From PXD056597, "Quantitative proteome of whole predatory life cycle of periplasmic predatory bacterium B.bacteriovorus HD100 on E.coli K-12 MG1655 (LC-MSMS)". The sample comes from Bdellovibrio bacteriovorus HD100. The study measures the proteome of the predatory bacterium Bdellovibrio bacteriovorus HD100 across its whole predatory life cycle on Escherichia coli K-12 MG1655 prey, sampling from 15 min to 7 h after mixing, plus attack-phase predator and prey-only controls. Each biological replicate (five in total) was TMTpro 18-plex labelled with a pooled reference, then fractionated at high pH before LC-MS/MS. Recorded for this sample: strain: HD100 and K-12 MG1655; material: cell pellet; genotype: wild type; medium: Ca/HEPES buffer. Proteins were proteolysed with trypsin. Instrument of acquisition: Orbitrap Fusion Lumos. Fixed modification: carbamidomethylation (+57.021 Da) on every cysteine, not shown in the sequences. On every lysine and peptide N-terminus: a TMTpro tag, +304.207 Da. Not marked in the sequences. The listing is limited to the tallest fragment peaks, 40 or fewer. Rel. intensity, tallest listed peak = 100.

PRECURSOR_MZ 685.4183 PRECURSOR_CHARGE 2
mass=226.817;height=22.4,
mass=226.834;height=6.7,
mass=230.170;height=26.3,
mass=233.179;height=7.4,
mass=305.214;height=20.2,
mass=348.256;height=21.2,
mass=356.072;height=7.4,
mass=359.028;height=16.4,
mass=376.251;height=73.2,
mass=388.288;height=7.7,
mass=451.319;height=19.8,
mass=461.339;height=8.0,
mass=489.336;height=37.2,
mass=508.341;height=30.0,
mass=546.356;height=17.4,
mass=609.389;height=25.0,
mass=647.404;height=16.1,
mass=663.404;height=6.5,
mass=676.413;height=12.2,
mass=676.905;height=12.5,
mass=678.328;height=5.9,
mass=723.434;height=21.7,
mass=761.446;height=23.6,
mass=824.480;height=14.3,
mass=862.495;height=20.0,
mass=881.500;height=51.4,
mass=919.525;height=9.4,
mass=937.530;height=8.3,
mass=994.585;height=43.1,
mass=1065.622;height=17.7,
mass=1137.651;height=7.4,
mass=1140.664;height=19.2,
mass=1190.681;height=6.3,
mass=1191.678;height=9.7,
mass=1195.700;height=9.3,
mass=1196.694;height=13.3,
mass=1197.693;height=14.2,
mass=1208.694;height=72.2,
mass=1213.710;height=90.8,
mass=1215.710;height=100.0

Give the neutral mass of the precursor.
The neutral mass is 1368.822 Da, from (m/z − 1.00728) × 2.

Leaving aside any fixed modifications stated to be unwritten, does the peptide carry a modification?
Negative.

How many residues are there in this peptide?
Peptide length = 8 residues.

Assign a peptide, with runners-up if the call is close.
- ALGTNTGK (prob. 0.99)

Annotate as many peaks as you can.
- y1+ +K, 451.319
- y2+ +G, 508.341
- y3+ +T, 609.389
- y4+ +N, 723.434
- y5+ +T, 824.480
- y6+ +G, 881.500
- y7+ +L, 994.585
- b1+ +A, 376.251
- b2+ +L, 489.336
- b3+ +G, 546.356
- b4+ +T, 647.404
- b5+ +N, 761.446
- b6+ +T, 862.495
- b7+ +G, 919.525
- a1+, 348.256
- a2+, 461.339
- parent-H2O++, 676.413
- parent-NH3++, 676.905
- intact tag, 305.214

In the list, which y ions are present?
y1, y2, y3, y4, y5, y6 and y7.

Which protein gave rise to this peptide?
Uncharacterized protein (Bd0150, Q6MRD7), residues 163 to 170.

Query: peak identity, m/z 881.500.
Peak at m/z 881.500, assigned y6+: the last 6 residues (GTNTGK), charge 1+.

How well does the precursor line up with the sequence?
Using the theoretical m/z of 685.4184, one obtains an error of -0.1 ppm.